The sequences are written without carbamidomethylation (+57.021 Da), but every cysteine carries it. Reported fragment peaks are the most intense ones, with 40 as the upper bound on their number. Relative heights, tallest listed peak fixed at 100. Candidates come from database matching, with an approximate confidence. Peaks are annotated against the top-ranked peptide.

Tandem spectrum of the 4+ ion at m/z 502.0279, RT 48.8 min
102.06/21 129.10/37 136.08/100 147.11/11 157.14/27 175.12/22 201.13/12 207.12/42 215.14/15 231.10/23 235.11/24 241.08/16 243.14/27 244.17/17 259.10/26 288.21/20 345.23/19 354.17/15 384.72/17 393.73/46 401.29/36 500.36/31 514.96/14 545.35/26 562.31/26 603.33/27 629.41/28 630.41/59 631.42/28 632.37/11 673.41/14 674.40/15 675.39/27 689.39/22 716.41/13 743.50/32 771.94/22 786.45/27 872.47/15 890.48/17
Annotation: [(147.11, "y1"), (244.17, "y2"), (771.94, "y13(2+)"), (514.96, "y13(3+)"), (235.11, "b2"), (129.10, "y1-H2O"), (207.12, "a2"), (102.06, "imm. E"), (136.08, "imm. Y")]
Ranked matches: {"YAIDPTKLETELGW(+15.99)KPK": "unlikely"}
Observed mass: 2004.082 Da

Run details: Conditions of this sample: material: bacterial cells; medium: meat simulation medium; time: exponential growth phase. Proteins were subjected to digestion with trypsin. Measured on Q Exactive HF-X (HCD).